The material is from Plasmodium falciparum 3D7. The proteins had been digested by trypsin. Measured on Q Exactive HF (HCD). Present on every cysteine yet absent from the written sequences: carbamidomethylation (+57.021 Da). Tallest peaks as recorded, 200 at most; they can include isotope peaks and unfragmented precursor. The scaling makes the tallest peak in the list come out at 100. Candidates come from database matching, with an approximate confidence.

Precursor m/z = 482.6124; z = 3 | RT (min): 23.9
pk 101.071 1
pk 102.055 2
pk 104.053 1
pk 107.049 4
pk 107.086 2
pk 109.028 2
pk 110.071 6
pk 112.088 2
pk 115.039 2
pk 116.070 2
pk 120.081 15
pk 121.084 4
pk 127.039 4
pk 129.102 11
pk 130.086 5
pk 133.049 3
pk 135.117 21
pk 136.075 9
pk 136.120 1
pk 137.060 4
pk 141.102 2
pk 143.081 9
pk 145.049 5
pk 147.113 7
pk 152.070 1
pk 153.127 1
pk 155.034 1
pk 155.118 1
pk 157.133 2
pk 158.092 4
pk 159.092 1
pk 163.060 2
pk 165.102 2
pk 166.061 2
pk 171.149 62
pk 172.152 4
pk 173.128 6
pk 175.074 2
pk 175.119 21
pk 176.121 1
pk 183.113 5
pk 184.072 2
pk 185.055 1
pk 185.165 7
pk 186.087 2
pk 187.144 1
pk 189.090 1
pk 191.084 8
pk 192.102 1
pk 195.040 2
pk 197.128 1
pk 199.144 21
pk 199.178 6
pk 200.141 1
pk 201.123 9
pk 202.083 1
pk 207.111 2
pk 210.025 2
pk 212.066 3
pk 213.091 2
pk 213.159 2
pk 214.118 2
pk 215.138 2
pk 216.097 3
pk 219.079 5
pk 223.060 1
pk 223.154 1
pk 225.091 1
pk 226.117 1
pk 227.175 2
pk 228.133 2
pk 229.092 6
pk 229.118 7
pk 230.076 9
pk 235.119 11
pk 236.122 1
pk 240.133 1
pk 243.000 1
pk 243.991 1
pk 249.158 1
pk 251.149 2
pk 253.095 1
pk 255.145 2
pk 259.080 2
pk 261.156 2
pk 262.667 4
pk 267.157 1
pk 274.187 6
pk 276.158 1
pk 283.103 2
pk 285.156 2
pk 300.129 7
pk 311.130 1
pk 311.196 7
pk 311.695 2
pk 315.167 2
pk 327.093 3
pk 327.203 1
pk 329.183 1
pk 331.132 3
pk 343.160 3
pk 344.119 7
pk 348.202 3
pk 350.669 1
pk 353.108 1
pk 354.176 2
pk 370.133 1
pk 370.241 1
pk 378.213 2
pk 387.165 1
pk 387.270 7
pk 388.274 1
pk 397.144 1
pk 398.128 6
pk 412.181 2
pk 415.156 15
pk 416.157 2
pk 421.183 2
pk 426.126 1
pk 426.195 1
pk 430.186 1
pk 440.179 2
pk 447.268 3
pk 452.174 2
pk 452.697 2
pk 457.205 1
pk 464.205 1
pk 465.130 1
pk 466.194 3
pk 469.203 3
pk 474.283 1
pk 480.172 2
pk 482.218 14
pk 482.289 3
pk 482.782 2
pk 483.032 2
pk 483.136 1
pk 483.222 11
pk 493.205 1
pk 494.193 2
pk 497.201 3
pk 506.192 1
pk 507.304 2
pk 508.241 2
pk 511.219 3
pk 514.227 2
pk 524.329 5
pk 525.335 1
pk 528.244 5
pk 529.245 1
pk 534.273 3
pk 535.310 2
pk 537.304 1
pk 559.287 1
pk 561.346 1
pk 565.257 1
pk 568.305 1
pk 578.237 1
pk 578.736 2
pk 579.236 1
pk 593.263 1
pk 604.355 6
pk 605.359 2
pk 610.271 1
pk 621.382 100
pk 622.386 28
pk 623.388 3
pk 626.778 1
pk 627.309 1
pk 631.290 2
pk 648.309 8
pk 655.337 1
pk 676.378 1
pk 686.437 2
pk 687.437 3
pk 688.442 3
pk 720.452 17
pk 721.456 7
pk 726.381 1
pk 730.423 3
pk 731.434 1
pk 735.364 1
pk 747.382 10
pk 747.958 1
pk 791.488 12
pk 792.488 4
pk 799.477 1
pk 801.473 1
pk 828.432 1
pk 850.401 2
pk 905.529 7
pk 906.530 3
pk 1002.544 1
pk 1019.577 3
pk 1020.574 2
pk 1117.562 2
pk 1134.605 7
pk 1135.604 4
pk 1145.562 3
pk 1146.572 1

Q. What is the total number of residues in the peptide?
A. Residues: 13.

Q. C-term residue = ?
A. Arginine, symbol R.

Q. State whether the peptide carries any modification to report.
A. No, nothing to report.

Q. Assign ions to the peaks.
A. y1 +R = 175.119, y2 +V = 274.187, y3 +L = 387.270, y4 +H = 524.329, y4²⁺ = 262.667, y5 +P = 621.382, y5²⁺ = 311.196, y6 +V = 720.452, y7 +A = 791.488, y8 +N = 905.529, y9 +N = 1019.577, y10 +D = 1134.605, b2 +VV = 199.144, b6 = 655.337, b7 +A = 726.381, y1-NH3 = 158.092, y3-NH3 = 370.241, y4-NH3 = 507.304, y5-NH3 = 604.355, y9-NH3 = 1002.544, y10-NH3²⁺ = 559.287, a2 = 171.149, internal-VI-CO = 185.165, internal-NA = 186.087, internal-VP = 197.128, internal-ID-CO = 201.123, internal-DN-CO = 202.083, internal-VI = 213.159, internal-HL-CO = 223.154, internal-NN = 229.092, internal-ID = 229.118, internal-DN = 230.076, internal-PH = 235.119, internal-HL = 251.149, internal-NAV = 285.156, internal-NNA = 300.129, internal-IDN = 343.160, internal-DNN = 344.119, internal-PHL = 348.202, internal-DNNA = 415.156, internal-VPHL = 447.268, internal-IDNN = 457.205, immonium H = 110.071, immonium R-NH3 = 112.088, a2 iso1 = 172.152, y1 iso1 = 176.121, internal-PH iso1 = 236.122, y5²⁺ iso1 = 311.695, y3 iso1 = 388.274, internal-DNNA iso1 = 416.157, y4 iso1 = 525.335, y5-NH3 iso1 = 605.359, y5 iso1 = 622.386, y5 iso2 = 623.388, y6 iso1 = 721.456, y7 iso1 = 792.488, y8 iso1 = 906.530, y9 iso1 = 1020.574, y10 iso1 = 1135.604

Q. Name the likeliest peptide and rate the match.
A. VVIDNNAVPHLVR
Chance of being right: 99%

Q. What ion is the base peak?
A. m/z 621.382 = y5; the last 5 residues (PHLVR), charge 1+.

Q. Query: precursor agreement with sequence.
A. The calculated m/z comes out at 482.6123, for an error of +0.2 ppm.